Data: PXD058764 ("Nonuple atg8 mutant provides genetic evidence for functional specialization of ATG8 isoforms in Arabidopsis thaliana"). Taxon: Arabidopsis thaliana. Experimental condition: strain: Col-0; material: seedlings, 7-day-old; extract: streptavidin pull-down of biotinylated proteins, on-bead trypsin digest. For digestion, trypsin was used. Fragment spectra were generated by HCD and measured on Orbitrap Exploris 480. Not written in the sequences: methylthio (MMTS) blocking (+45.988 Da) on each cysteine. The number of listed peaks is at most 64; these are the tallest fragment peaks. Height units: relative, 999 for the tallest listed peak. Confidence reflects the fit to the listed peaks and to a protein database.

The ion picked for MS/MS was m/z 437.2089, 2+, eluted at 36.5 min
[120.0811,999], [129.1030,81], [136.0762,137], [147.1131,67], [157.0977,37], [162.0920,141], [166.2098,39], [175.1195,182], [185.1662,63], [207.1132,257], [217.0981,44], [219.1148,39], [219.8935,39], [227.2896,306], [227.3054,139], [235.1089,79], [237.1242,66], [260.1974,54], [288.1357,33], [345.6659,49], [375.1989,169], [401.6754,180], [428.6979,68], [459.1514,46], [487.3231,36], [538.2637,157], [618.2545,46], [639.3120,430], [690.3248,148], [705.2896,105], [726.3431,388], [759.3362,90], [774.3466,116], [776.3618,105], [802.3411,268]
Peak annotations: immonium F (120.0811); immonium Y (136.0762); y1 (175.1195); a2 (207.1132); b2-H2O (217.0981); b2 (235.1089); y3 (375.1989); p-NH3++ (428.6979); y4 (538.2637); y5 (639.3120); y6 (726.3431)
Call: FSTYAER
Confidence in the match: very high
Elemental formula: C39H56N10O13
Calculated monoisotopic mass: 872.4028 Da
Matched intensity: 56%
Cleavages seen: 5 of 6
Neutral mass: 872.403 Da